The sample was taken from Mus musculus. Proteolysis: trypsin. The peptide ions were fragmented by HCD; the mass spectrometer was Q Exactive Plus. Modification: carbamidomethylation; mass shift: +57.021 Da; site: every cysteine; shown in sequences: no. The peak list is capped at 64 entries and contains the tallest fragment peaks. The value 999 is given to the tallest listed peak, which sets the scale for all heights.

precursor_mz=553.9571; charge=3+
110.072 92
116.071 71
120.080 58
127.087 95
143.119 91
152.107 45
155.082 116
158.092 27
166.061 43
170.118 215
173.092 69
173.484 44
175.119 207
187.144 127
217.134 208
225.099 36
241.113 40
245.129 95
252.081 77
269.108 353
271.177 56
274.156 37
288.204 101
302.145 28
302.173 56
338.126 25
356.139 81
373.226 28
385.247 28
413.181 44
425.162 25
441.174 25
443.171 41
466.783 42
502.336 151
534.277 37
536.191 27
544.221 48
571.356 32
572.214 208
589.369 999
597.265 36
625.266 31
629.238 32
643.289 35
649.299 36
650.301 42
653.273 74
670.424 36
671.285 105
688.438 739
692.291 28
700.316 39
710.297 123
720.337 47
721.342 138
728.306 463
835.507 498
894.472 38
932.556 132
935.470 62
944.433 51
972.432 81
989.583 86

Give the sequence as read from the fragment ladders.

Precursor m/z 553.9571, charge 3+, neutral mass 1658.849 Da.

With water plus a proton (19.018) as the starting point, the y ladder from the C-terminus reads:
y1 175.119: +156.101 = R
y2 288.204: +113.085 = L/I
y? 502.336: +214.132 = possibly L/I + T (order not shown)
y? 589.369: +87.033 = S
y? 688.438: +99.069 = V
y? 835.507: +147.069 = F
y? 932.556: +97.049 = P
y? 989.583: +57.027 = G
End of the y ladder to MH+: 670.27 = an open gap

b series | from N-terminus | start H+ (1.007):
b2 269.108: +268.101 = possibly H + M (order not shown)
b3 356.139: +87.031 = S
b4 443.171: +87.032 = S
b5 572.214: +129.043 = E
b6 671.285: +99.071 = V
b7 728.306: +57.021 = G
b9 972.432: +244.126 = possibly F + P, or L/I + M (order not shown)

So far the sequence reads {268.101}SSEVGPFVS{214.132}LR, with masses in place of the unread parts. I and L are not distinguished.

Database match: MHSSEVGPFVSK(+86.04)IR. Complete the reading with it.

- MH: calculated 268.099, observed 268.101
- K(+86.04): calculated 214.132, observed 214.132
The whole peptide comes to 1658.845 Da, against 1658.849 measured.

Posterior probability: 90%
Peak assignments: 110.07 imm. H; 120.08 imm. F; 127.09 int(GP-CO); 155.08 int(GP); 158.09 y1-NH3; 175.12 y1; 217.13 int(PF-CO); 225.10 int(HS); 241.11 a2; 245.13 int(PF); 269.11 b2; 271.18 y2-NH3; 288.20 y2; 302.17 int(SK(+86.04)); 338.13 b3-H2O; 356.14 b3; 413.18 b8++; 425.16 b4-H2O; 441.17 int(HSSE); 443.17 b4; 466.78 y7++; 502.34 y3; 544.22 a5; 571.36 y4-H2O; 572.21 b5; 589.37 y4; 643.29 a6; 653.27 b6-H2O; 670.42 y5-H2O; 671.29 b6; 688.44 y5; 700.32 a7; 710.30 b7-H2O; 728.31 b7; 835.51 y6; 932.56 y7; 944.43 a9; 972.43 b9; 989.58 y8